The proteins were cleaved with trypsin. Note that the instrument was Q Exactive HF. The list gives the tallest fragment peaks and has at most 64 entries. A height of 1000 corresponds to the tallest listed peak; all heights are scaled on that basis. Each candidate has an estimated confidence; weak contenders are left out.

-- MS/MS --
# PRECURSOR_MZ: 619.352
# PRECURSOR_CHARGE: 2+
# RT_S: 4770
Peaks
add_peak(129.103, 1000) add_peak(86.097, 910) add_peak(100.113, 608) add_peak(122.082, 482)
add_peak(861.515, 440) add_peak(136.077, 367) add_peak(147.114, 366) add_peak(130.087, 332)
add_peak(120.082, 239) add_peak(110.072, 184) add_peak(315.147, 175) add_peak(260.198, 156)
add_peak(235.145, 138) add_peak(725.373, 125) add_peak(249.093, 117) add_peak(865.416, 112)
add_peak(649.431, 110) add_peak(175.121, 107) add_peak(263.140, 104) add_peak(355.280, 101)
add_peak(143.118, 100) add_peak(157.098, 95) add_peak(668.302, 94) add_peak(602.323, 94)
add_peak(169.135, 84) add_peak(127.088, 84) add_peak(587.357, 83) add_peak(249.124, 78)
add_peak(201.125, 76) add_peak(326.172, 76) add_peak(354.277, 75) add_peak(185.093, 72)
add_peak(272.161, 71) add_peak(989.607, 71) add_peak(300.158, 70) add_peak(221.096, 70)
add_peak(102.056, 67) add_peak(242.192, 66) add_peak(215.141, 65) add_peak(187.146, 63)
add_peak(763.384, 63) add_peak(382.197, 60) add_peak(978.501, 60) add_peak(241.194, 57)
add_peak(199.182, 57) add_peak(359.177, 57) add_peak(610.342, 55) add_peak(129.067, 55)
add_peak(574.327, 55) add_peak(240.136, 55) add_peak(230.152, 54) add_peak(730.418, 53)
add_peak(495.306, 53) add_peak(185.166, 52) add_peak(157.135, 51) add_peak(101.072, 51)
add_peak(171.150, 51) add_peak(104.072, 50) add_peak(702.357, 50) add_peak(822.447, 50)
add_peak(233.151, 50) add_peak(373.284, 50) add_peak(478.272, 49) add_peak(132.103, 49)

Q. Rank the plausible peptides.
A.
- M[Oxidation]TKPDLYLLK (high, 99%)

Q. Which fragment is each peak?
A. 147.114 y1, 260.198 y2, 373.284 y3, 649.431 y5, 861.515 y7, 989.607 y8, 495.306 y8++, 249.093 b2, 702.357 b6, 865.416 b7, 978.501 b8, 129.103 y1-H2O, 130.087 y1-NH3, 185.093 b2-CH4SO, 359.177 b3-H2O, 221.096 a2, 610.342 precursor-H2O++, 326.172 int(PDL), 602.323 int(PDLYL), 86.097 imm. L/I, 136.077 imm. Y

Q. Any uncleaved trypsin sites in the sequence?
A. No missed sites.